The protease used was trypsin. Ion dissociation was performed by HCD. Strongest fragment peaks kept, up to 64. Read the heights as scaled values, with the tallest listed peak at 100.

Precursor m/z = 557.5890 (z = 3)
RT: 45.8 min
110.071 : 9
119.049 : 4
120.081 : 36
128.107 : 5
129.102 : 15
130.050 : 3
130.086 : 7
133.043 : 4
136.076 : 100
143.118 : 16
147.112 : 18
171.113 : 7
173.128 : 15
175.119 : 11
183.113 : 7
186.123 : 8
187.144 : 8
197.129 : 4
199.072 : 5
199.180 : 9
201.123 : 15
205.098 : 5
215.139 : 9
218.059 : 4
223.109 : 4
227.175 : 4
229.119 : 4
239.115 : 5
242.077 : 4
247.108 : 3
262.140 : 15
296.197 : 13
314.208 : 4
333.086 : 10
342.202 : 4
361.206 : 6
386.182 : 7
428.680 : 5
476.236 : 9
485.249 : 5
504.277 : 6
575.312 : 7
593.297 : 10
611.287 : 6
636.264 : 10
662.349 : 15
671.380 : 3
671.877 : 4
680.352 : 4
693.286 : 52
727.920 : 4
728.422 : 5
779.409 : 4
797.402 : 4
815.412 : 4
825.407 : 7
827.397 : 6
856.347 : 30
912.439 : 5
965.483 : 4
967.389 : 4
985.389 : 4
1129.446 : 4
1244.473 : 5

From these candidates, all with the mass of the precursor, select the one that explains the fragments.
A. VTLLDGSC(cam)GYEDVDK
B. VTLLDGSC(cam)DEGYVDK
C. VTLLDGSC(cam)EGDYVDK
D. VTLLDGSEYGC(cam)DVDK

Choose D, VTLLDGSEYGC(cam)DVDK. b and y ion matches: 9 for A, 8 for B, 8 for C and 14 for D.

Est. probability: 99%
Fragment assignments:
ion	m/z
y1-H2O	129.102
y1-NH3	130.086
imm(C(cam))	133.043
imm(Y)	136.076
y1	147.112
a2	173.128
b2-H2O	183.113
TL-CO internal	187.144
TL-H2O internal	197.129
LL-CO internal	199.180
b2	201.123
TL internal	215.139
GC(cam) internal	218.059
LL internal	227.175
LD internal	229.119
y2	262.140
b3-H2O	296.197
b3	314.208
GC(cam)D internal	333.086
LLD internal	342.202
y3	361.206
y7 2+	428.680
y4	476.236
y5	636.264
y6	693.286
b8-H2O	797.402
b8	815.412
y7	856.347
y8-H2O	967.389
y8	985.389
y10	1129.446
y11	1244.473